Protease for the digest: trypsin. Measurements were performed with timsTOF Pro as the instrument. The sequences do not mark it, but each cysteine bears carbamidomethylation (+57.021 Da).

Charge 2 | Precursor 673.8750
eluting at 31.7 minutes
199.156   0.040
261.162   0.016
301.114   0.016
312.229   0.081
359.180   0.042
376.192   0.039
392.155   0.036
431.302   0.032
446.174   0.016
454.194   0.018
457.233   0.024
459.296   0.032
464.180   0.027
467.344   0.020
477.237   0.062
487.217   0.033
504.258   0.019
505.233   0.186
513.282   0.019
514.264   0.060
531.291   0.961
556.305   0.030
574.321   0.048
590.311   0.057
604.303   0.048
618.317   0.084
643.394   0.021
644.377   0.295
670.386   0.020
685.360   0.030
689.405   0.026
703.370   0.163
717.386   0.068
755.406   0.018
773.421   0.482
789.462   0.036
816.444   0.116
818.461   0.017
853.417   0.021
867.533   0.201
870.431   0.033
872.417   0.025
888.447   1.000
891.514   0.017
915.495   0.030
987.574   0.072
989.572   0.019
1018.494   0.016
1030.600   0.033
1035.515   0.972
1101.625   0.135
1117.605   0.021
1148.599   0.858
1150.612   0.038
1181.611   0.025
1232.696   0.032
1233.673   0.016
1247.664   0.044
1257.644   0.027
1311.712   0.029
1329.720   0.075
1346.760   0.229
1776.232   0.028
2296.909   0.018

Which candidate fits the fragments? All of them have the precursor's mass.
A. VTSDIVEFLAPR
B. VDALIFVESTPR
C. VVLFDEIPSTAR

C, that is, VVLFDEIPSTAR.

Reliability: 0.99
Labelled peaks: 261.162 internal LF, 312.229 b3, 431.302 a4, 459.296 b4, 505.233 internal LFDE, 513.282 y5-18, 514.264 y5-17, 531.291 y5, 574.321 b5, 644.377 y6, 685.360 b6-18, 703.370 b6, 755.406 y7-18, 773.421 y7, 816.444 b7, 870.431 y8-18, 888.447 y8, 1018.494 y9-17, 1035.515 y9, 1148.599 y10, 1247.664 y11